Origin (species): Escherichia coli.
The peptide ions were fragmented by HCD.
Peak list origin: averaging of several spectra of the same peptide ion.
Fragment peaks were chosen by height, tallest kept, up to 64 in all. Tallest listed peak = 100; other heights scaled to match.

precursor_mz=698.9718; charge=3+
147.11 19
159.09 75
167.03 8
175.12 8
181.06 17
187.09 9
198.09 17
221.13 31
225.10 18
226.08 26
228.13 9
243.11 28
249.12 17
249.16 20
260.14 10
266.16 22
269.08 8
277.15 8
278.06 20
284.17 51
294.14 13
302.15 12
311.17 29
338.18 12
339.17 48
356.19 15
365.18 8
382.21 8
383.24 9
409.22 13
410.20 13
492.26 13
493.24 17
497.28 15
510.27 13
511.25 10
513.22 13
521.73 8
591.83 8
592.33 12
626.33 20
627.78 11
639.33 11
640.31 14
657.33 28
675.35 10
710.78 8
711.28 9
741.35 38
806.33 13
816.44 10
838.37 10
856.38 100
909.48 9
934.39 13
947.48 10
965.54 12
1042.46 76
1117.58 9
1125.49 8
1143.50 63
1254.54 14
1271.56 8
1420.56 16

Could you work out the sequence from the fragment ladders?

The neutral mass of the precursor (m/z 698.9718, 3+) is 2093.894 Da.

y series, C-terminal residue first, counted from water plus a proton (19.018):
y1 147.11: +128.09 = K
y2 284.17: +137.06 = H
y3 383.24: +99.07 = V
y4 497.28: +114.04 = N
y5 626.33: +129.05 = E
y6 741.35: +115.02 = D
y7 856.38: +115.03 = D
y8 1042.46: +186.08 = W
y9 1143.50: +101.04 = T
y10 1271.56: +128.06 = Q
y11 1420.56: +149.00 = C(+45.99)
Remaining mass between the last y ion and MH+: 674.34 = an unread stretch

b-ion series, N-terminus onward, starting at 1.007 (a proton):
b2 243.11: +242.10 = a gap (could be N + Q, in either order)
b3 356.19: +113.08 = L/I
b? 675.35: +319.16 = a gap (could be R + Y, in either order)

What the steps support is [gap 242.10]L[gap 319.16]C(mmts)QTWDDENVHK; they leave the rest open. I and L are not distinguished.

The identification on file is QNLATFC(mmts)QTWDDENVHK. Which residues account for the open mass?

- QN: calculated 242.102, observed 242.10
- ATF: calculated 319.153, observed 319.16
Its calculated mass is 2093.894 Da, and the precursor gives 2093.894.

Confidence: 0.99
Matched peaks: [(147.11, "y1"), (159.09, "immonium W"), (221.13, "internal-TF-CO"), (225.10, "b2-H2O"), (226.08, "b2-NH3"), (228.13, "internal-NL"), (243.11, "b2"), (249.12, "internal-TF"), (266.16, "y2-H2O"), (278.06, "internal-C(mmts)Q"), (284.17, "y2"), (338.18, "b3-H2O"), (339.17, "b3-NH3"), (356.19, "b3"), (383.24, "y3"), (409.22, "b4-H2O"), (410.20, "b4-NH3"), (497.28, "y4"), (510.27, "b5-H2O"), (511.25, "b5-NH3"), (513.22, "y8-NH3 2+"), (521.73, "y8 2+"), (626.33, "y5"), (627.78, "y10-NH3 2+"), (657.33, "b6-H2O"), (675.35, "b6"), (710.78, "y11 2+"), (711.28, "y11 2+ isotope"), (741.35, "y6"), (806.33, "b7-H2O"), (838.37, "y7-H2O"), (856.38, "y7"), (934.39, "b8-H2O"), (1042.46, "y8"), (1125.49, "y9-H2O"), (1143.50, "y9"), (1254.54, "y10-NH3"), (1271.56, "y10"), (1420.56, "y11")]